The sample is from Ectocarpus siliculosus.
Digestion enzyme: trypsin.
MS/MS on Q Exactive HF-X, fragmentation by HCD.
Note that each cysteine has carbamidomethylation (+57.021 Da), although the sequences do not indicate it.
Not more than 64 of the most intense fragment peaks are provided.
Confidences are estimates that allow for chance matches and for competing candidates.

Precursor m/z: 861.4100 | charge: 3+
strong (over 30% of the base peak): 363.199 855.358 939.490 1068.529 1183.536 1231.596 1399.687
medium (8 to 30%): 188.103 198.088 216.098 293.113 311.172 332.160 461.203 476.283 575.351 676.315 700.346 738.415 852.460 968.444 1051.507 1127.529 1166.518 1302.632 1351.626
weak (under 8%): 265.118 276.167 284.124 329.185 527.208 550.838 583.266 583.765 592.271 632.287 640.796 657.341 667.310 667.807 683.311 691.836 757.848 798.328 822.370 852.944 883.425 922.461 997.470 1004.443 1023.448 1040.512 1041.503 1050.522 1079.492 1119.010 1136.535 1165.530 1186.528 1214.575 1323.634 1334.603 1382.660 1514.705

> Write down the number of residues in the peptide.
The peptide is 23 residues long.

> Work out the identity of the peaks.
276.167 y2
363.199 y3
476.283 y4
575.351 y5
738.415 y6
852.460 y7
939.490 y8
1068.529 y9
1231.596 y10
1302.632 y11
1399.687 y12
700.346 y12^2
1041.503 y18^2
1127.529 y20^2
216.098 b2
329.185 b3
883.425 b8
997.470 b9
1183.536 b11
592.271 b11^2
640.796 b12^2
1351.626 b13
676.315 b13^2
757.848 b14^2
822.370 b15^2
1004.443 b18^2
922.461 y8-NH3
1050.522 y9-H2O
1051.507 y9-NH3
1214.575 y10-NH3
1382.660 y12-NH3
691.836 y12-NH3^2
1119.010 y20-NH3^2
198.088 b2-H2O
311.172 b3-H2O
1165.530 b11-H2O
1166.518 b11-NH3
583.266 b11-H2O^2
632.287 b12-NH3^2
1334.603 b13-NH3
667.310 b13-H2O^2
667.807 b13-NH3^2
188.103 a2
1323.634 a13
265.118 int YE-CO
284.124 int ADP
293.113 int YE
332.160 int PAY
461.203 int PAYE
527.208 int PENAD
583.765 b11-H2O^2 isotope

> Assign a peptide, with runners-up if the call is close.
NTIGDRPENADPAYESNYVISTR
Confidence: confident, 99%

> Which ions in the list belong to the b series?
b2, b3, b8, b9, b11, b12, b13, b14, b15 and b18.

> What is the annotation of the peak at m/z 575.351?
What appears at m/z 575.351 is y5, namely the last 5 residues (VISTR), charge 1+.